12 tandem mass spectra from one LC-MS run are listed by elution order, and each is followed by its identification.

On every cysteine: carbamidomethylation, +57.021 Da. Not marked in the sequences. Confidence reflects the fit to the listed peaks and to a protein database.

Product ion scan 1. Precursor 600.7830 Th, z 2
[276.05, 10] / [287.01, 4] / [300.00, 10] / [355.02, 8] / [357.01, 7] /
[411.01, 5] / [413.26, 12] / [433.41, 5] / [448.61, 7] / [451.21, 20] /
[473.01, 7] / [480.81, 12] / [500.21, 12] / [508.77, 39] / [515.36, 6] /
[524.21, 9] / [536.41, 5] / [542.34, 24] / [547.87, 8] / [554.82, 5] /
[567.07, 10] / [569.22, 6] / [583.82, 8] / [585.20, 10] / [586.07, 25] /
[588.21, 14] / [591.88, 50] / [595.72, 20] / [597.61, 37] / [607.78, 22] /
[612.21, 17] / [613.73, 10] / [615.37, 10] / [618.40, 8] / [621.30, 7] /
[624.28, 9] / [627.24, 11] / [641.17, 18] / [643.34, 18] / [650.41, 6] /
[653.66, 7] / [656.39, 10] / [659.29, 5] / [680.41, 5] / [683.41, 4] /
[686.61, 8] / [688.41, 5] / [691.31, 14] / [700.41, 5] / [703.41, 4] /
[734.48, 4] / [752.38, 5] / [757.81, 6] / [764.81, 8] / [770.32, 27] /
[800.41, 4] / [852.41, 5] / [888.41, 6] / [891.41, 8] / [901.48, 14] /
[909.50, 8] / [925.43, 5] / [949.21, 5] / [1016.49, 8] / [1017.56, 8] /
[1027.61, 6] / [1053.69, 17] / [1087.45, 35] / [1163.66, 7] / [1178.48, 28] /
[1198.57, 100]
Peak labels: y2 (276.05); y3 (413.26); y4 (542.34); y7 (901.48); y7^2+ (451.21); y8 (1016.49); y8^2+ (508.77); y9 (1087.45); b3 (300.00); b6 (659.29); b8 (925.43); y4-H2O (524.21); y5-NH3 (624.28); y6-H2O (752.38); y5 or b6-H2O (641.17); y6 or b7-H2O (770.32); precursor-H2O^2+ (591.88)
Top candidate: LADMEVEHEK [almost certain]

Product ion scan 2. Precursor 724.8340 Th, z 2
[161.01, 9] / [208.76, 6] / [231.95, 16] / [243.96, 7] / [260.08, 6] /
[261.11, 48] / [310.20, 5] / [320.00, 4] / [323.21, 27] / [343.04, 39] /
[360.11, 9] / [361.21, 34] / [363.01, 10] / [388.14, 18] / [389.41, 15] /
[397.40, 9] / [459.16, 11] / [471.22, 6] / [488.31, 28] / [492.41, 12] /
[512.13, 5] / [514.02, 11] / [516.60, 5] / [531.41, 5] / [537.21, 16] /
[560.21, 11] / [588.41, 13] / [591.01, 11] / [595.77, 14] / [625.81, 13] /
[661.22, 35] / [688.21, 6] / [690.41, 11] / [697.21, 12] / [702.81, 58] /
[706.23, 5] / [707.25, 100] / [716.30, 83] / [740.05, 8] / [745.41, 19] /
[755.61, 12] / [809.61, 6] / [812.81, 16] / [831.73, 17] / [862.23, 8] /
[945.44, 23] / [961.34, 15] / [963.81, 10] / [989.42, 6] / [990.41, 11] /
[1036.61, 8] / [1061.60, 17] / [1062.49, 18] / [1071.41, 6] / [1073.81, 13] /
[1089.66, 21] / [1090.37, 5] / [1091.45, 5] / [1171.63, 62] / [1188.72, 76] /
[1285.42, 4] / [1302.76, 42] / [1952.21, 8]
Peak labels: y2 (261.11); y4 (488.31); y8 (990.41); y9 (1061.60); y9^2+ (531.41); y10^2+ (595.77); b2 (260.08); b3 (388.14); b4 (459.16); b7 (862.23); b8 (961.34); b9 (1089.66); b10 (1188.72); b11 (1302.76); y2-NH3 (243.96); y4-NH3 (471.22); b9-H2O (1071.41); b11-NH3 (1285.42); a2 (231.95); y3 or a3 (360.11); b10-NH3 or y10-H2O (1171.63)
Top candidate: CVQACNEVQVNK [almost certain]

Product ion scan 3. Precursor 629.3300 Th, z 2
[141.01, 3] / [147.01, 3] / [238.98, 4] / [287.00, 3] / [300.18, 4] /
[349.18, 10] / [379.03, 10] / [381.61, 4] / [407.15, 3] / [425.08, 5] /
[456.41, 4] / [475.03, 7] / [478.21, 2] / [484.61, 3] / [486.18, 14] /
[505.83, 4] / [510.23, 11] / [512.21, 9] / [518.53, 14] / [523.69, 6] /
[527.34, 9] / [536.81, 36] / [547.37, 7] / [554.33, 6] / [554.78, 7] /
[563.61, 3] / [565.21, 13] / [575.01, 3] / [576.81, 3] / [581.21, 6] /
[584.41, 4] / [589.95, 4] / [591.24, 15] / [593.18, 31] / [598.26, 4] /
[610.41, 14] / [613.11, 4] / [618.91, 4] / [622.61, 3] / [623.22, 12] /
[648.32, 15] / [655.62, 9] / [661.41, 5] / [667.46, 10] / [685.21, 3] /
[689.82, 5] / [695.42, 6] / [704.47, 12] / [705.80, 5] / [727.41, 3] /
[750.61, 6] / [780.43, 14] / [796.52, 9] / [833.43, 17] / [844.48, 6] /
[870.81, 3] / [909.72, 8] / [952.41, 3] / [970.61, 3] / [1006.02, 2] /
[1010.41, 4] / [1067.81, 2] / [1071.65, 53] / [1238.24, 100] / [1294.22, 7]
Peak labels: y1 (147.01); y3 (349.18); y4 (478.21); y5 (591.24); y6 (704.47); y7 (833.43); y8 (970.61); y8^2+ (486.18); y9 (1071.65); b4 (425.08); b5 (554.33); b6 (667.46); b7 (780.43); b8 (909.72); b9 (1010.41); y8-H2O (952.41); y9-H2O^2+ (527.34); b4-H2O (407.15)
Top candidate: ADTHELLETTK [almost certain]

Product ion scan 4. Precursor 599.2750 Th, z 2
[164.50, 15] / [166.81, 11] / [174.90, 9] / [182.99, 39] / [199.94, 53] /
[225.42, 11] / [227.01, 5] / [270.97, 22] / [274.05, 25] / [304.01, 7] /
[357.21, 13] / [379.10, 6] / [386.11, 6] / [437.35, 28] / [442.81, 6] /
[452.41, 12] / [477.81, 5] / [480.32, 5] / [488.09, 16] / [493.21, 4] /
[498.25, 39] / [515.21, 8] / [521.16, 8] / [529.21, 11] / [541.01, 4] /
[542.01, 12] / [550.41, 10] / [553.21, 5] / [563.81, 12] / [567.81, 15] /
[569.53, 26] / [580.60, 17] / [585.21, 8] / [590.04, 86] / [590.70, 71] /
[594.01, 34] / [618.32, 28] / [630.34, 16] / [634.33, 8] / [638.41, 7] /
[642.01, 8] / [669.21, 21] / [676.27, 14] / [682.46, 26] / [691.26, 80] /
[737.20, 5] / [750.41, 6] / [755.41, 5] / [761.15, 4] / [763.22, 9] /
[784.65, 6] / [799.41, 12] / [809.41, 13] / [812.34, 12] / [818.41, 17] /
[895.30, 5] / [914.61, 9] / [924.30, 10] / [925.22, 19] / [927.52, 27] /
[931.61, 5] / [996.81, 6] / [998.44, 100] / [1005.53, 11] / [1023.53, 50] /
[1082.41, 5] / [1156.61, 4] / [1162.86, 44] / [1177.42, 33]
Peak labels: y1 (174.90); y2 (274.05); y3 (437.35); y6 (812.34); y7 (927.52); y8 (998.44); y9^2+ (563.81); b2 (199.94); b3 (270.97); b4 (386.11); b5 (515.21); b6 (630.34); b7 (761.15); b8 (924.30); b9 (1023.53); y4-H2O (550.41); b2-NH3 (182.99); b5-NH3 (498.25); b9-H2O (1005.53); precursor-H2O^2+ (590.04)
Top candidate: AQADEDMYVR [almost certain]

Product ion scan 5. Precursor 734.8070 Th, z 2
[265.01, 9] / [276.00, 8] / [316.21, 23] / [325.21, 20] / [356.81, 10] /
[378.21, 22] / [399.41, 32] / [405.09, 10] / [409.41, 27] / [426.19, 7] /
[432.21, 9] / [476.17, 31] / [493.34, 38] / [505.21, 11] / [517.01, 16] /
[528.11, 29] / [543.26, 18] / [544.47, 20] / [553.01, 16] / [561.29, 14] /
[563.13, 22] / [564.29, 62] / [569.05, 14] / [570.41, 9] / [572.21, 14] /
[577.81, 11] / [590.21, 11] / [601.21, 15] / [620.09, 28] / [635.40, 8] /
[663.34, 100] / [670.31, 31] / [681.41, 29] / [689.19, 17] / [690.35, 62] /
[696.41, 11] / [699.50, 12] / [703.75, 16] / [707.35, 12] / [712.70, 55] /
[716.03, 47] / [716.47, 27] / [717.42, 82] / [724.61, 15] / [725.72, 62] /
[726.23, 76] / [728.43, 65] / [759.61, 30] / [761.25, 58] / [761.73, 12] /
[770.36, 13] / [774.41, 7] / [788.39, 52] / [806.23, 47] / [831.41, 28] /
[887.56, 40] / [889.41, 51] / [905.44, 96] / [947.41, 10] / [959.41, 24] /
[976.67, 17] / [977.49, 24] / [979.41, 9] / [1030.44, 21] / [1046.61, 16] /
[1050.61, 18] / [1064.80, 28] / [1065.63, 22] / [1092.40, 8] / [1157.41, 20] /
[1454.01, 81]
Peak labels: y3 (378.21); y4 (493.34); y5 (564.29); y6 (663.34); y10 (977.49); b2 (276.00); b3 (405.09); b5 (563.13); b6 (620.09); b7 (707.35); b8 (806.23); b9 (905.44); y8-H2O (831.41); y11-H2O (1046.61); b7-H2O (689.19); b8-H2O (788.39); y10-H2O or b10-NH3 (959.41); precursor-H2O^2+ (726.23)
Top candidate: CDESAGSVVADCAK [almost certain]

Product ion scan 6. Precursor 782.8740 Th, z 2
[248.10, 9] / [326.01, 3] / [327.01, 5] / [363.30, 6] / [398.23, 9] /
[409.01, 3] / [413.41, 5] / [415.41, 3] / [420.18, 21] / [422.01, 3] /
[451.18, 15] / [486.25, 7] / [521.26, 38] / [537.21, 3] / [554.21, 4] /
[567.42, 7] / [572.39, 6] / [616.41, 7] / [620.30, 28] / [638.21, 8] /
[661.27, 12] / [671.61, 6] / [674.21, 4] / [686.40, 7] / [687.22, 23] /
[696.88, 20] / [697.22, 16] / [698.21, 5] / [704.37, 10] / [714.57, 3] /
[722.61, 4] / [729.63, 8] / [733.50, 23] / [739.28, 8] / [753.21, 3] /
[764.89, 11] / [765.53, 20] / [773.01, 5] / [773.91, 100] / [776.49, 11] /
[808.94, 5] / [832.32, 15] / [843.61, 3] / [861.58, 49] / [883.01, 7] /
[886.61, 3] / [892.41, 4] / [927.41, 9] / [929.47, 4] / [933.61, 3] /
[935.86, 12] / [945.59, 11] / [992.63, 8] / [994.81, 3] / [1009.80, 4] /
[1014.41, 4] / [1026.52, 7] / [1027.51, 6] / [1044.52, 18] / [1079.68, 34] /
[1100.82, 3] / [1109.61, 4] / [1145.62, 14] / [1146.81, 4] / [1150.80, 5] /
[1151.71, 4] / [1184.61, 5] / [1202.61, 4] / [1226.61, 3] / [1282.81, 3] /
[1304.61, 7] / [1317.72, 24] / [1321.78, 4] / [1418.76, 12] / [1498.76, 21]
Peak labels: y2 (248.10); y3 (363.30); y4 (420.18); y5 (521.26); y6 (620.30); y7 (733.50); y8 (861.58); y9 (992.63); y10 (1079.68); y11 (1150.80); y13 (1321.78); y13^2+ (661.27); y14^2+ (696.88); b5 (415.41); b6 (486.25); b8 (704.37); b9 (832.32); b10 (945.59); b11 (1044.52); b12 (1145.62); b13 (1202.61); b14 (1317.72); b15 (1418.76); y8-H2O (843.61); y13-NH3 (1304.61); b5-NH3 (398.23); b8-H2O (686.40); b8-NH3 (687.22); b10-H2O (927.41); b11-H2O (1026.52); b13-H2O (1184.61); precursor-H2O^2+ (773.91); b12 isotope (1146.81); y11 isotope (1151.71)
Top candidate: TAAGNASMQIVTGDTK [almost certain]

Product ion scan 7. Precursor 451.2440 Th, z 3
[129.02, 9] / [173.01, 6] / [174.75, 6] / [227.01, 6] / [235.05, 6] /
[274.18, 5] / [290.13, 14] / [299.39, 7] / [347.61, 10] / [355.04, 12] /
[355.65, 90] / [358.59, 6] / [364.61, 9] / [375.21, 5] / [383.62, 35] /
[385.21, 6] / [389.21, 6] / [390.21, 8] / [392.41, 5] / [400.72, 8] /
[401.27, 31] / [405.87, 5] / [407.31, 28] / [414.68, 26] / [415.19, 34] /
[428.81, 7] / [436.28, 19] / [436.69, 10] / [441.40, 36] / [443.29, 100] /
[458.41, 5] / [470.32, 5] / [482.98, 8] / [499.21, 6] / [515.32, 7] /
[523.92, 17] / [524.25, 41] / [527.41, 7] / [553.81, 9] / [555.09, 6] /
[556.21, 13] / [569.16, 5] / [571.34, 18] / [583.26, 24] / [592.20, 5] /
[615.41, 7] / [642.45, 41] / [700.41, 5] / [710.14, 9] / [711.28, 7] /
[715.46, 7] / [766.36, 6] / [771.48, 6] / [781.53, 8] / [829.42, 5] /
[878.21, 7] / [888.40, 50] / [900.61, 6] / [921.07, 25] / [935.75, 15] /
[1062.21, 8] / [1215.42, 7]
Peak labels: y2 (290.13); y3^2+ (227.01); y4 (524.25); y5^2+ (355.65); y9^2+ (556.21); b5 (571.34); b6 (642.45); b7^2+ (415.19); b7-H2O^2+ (405.87)
Top candidate: LKETVAWAYDR [almost certain]

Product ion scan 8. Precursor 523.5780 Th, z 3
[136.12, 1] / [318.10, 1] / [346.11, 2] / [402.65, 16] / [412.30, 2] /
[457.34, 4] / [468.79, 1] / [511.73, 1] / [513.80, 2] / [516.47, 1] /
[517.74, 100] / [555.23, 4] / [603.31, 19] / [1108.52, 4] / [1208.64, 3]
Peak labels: y6^2+ (412.30); y9 (1108.52); y9^2+ (555.23); y10^2+ (603.31); y10^3+ (402.65); y11^3+ (457.34); b3-H2O (346.11); precursor-H2O^3+ (517.74); imm(Y) (136.12)
Top candidate: EAYPGDIFYNHSR [highly likely]

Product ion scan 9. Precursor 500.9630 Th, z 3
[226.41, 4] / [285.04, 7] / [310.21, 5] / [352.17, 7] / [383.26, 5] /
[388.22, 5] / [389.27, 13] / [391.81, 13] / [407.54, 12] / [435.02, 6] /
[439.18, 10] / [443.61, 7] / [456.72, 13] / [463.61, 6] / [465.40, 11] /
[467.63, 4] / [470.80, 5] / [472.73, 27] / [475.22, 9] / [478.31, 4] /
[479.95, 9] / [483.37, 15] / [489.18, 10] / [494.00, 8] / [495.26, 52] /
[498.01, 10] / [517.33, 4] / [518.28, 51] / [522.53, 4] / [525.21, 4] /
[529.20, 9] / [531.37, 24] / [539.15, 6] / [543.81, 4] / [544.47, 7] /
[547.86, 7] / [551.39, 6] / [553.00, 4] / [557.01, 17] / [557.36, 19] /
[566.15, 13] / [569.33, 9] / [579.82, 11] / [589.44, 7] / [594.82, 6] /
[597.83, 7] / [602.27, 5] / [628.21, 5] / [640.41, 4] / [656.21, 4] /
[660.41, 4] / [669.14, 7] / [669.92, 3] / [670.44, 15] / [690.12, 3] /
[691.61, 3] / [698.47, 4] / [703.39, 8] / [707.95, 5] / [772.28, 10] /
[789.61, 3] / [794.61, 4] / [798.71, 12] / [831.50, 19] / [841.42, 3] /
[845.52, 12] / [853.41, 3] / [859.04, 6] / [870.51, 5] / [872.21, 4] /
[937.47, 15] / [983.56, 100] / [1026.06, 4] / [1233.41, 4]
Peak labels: y3 (389.27); y4 (518.28); y5 (589.44); y6 (703.39); y6^2+ (352.17); y7 (831.50); y8^2+ (472.73); y9^2+ (529.20); y10^2+ (579.82); b5 (557.36); b6 (670.44); b8^2+ (456.72); b9 (983.56); b10^2+ (557.01); b9-H2O^2+ (483.37); precursor-H2O^3+ (495.26)
Top candidate: KITTILQNAETIR [almost certain]

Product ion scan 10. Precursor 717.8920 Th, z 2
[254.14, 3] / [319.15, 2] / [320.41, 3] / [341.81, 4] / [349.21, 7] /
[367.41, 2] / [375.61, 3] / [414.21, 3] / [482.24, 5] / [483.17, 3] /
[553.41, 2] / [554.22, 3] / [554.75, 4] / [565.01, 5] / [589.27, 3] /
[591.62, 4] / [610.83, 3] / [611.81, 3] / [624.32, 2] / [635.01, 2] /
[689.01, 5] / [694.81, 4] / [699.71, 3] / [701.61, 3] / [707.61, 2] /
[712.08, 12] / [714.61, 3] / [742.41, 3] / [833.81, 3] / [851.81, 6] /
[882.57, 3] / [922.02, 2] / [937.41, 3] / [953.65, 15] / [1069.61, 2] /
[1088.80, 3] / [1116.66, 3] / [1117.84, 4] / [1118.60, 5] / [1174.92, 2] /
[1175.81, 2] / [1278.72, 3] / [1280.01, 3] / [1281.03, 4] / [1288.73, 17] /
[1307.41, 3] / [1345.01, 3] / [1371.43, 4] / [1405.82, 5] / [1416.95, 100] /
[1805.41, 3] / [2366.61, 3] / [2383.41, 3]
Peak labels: y3 (319.15); y4 (482.24); y5 (553.41); y6 (624.32); y9 (937.41); y11^2+ (591.62); y12 (1278.72); b2 (254.14); b3 (367.41); b8 (882.57); b9 (953.65); b10 (1116.66); b12 (1288.73); b3-H2O (349.21); b6-NH3 (707.61)
Top candidate: RPLMLISAAYGDK [almost certain]

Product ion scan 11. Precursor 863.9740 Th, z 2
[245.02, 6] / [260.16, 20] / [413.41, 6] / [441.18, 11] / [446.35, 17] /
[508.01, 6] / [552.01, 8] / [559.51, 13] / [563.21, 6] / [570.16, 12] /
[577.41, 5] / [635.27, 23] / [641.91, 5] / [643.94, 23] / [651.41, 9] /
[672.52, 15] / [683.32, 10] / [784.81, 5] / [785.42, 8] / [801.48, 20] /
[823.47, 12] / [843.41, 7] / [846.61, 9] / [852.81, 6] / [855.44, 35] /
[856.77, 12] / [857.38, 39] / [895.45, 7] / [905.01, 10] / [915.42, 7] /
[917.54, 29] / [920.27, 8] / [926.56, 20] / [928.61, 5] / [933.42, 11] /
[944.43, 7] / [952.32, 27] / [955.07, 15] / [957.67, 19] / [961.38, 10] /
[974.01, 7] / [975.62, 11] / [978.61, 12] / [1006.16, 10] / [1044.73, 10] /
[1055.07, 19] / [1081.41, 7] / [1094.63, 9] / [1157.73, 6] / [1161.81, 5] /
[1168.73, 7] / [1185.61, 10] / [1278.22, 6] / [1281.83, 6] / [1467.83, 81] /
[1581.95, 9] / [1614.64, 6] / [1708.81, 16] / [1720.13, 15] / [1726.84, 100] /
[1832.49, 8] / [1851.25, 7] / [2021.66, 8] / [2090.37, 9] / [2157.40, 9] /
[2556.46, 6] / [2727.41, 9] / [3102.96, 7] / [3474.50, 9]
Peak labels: y2 (260.16); y4 (446.35); y5 (559.51); y6 (672.52); y7 (801.48); y9 (1044.73); y10 (1157.73); y11^2+ (643.94); b4 (441.18); b5 (570.16); b6 (683.32); b8 (926.56); b10 (1168.73); b11 (1281.83); b13 (1467.83); y11-H2O^2+ (635.27); a4 (413.41); precursor-H2O^2+ (855.44)
Top candidate: (-17.03)-QTLDELKDEIIADLK [almost certain]

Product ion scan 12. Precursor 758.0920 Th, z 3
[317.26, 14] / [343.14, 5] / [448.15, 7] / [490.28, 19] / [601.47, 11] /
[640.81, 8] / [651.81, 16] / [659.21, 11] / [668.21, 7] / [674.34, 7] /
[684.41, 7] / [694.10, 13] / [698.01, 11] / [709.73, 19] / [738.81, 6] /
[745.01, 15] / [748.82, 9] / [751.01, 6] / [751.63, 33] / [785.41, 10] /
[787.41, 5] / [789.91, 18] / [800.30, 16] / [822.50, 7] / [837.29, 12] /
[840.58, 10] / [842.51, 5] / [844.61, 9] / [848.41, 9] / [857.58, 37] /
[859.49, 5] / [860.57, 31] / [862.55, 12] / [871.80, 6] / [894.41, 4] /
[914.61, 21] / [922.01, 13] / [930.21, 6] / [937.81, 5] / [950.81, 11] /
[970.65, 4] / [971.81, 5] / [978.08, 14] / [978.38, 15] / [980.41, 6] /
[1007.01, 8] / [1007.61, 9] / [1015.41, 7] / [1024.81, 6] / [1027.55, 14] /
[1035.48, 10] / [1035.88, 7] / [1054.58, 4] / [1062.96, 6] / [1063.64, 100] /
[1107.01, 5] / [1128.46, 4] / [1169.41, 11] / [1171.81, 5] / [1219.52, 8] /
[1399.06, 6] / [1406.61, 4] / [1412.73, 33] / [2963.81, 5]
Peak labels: y3 (317.26); y6 (674.34); y8 (860.57); y12^2+ (601.47); y13^2+ (651.81); y18^2+ (914.61); y20^2+ (1035.48); b9 (970.65); b11 (1128.46); b14 (1412.73); b18^2+ (922.01); b19^2+ (978.38); b20^2+ (1007.01); b21^2+ (1063.64); y8-H2O (842.51); b14-H2O^2+ (698.01); b16^2+ or y16^2+ (800.30); y17-H2O^2+ or y17-NH3^2+ (848.41)
Top candidate: AMLEDIAILTGGQVVSEDLGIK [highly likely]

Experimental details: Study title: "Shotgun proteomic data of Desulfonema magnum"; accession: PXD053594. The biological source of the sample is Desulfonema magnum str. Montpellier. Experimental condition: material: cells; medium: 4-hydroxybenzoate; extract: whole-cell lysate, in-solution tryptic digest (shotgun). The digest was prepared with trypsin. The instrument used was Bruker Daltonics amaZon series. Fragment m/z values are accurate only to about 0.5.